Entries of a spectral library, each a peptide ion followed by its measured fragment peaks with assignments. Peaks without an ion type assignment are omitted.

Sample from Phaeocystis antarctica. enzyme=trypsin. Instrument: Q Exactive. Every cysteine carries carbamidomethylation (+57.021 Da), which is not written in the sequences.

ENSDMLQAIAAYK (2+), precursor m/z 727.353
• 101.071=21 imm. Q
• 102.055=23 a1
• 104.053=11 imm. M
• 129.102=100 y1-H2O
• 130.086=28 y1-NH3
• 136.075=97 imm. Y
• 147.113=61 y1
• 157.133=46 AI-CO internal
• 185.128=25 AI internal
• 226.081=42 b2-H2O
• 244.092=24 b2
• 256.164=11 AIA internal
• 310.174=40 y2
• 313.113=11 b3-H2O
• 313.185=10 LQA internal
• 381.212=27 y3
• 428.140=73 b4-H2O
• 452.249=51 y4
• 565.333=18 y5
• 636.367=33 y6
• 747.402=24 y7-NH3
• 764.428=30 y7
• 877.505=31 y8
Estimated probability: 99%

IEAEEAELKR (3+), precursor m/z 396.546
• 84.045=14 imm. E-H2O
• 84.081=12 imm. K-NH3
• 86.097=100 imm. L/I
• 102.055=24 imm. E
• 173.092=24 EA-CO internal
• 175.119=25 y1
• 183.076=9 EA-H2O internal
• 201.087=19 EA internal
• 215.139=16 a2
• 241.081=4 EE-H2O internal
• 243.133=6 b2
• 259.093=4 EE internal
• 303.213=6 y2
• 308.692=4 y5++
• 312.118=6 EAE-H2O internal
• 330.130=4 EAE internal
• 364.206=4 y6-H2O++
• 416.298=8 y3
• 428.729=9 y7-H2O++
• 473.256=5 y8++
• 528.767=4 y9-H2O++
• 545.341=9 y4
• 616.377=16 y5
• 727.404=3 y6-H2O
• 745.419=17 y6
• 874.460=6 y7
Estimated probability: 99%